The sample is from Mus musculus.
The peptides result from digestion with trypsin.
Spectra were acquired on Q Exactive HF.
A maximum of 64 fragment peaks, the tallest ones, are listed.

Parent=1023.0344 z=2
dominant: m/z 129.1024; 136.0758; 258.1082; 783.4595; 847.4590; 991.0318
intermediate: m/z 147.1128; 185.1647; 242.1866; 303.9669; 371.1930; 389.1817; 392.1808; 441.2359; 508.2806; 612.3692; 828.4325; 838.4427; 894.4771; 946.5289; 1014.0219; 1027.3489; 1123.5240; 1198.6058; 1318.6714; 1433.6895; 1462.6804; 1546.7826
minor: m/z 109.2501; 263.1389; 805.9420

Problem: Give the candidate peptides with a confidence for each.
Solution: EQIKLDEGWVPLETM[+15.9949]IK
How sure: near certain

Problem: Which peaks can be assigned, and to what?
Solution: [(129.1024, "y1-18"), (147.1128, "y1"), (242.1866, "y2-18"), (258.1082, "b2"), (371.1930, "b3"), (441.2359, "internal PLET"), (508.2806, "y4"), (612.3692, "b5"), (783.4595, "y7-64"), (847.4590, "y7"), (894.4771, "y15(2+)"), (946.5289, "y8"), (991.0318, "p-64(2+)"), (1014.0219, "p-18(2+)"), (1198.6058, "b10"), (1318.6714, "y11"), (1433.6895, "y12"), (1546.7826, "y13")]